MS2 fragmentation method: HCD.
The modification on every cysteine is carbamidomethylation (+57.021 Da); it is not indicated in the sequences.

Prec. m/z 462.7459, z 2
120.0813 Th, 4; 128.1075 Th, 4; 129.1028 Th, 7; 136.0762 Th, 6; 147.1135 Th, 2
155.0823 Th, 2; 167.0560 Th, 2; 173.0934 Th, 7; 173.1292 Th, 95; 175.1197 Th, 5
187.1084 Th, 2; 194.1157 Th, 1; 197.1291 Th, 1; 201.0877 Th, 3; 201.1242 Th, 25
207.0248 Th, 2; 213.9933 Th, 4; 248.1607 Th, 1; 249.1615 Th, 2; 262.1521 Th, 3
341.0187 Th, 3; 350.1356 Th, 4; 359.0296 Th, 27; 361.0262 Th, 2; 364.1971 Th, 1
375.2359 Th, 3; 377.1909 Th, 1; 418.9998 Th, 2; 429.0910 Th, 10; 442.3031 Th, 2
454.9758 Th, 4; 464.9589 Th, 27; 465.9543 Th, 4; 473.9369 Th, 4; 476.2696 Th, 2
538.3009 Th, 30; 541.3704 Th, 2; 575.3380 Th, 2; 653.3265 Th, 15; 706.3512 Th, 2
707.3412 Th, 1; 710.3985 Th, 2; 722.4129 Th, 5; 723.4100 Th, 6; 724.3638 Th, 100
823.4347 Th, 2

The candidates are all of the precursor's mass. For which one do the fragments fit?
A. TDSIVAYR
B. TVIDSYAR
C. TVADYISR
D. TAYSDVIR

C, peptide TVADYISR. Looking at matched b and y ions, we get 2 for A, 4 for B, 8 for C and 3 for D.

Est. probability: 99%
Explained peaks: 175.1197 = y1+ | 262.1521 = y2+ | 375.2359 = y3+ | 538.3009 = y4+ | 653.3265 = y5+ | 724.3638 = y6+ | 823.4347 = y7+ | 201.1242 = b2+ | 706.3512 = y6-H2O+ | 707.3412 = y6-NH3+ | 173.1292 = a2+ | 350.1356 = internal ADY | 136.0762 = immonium Y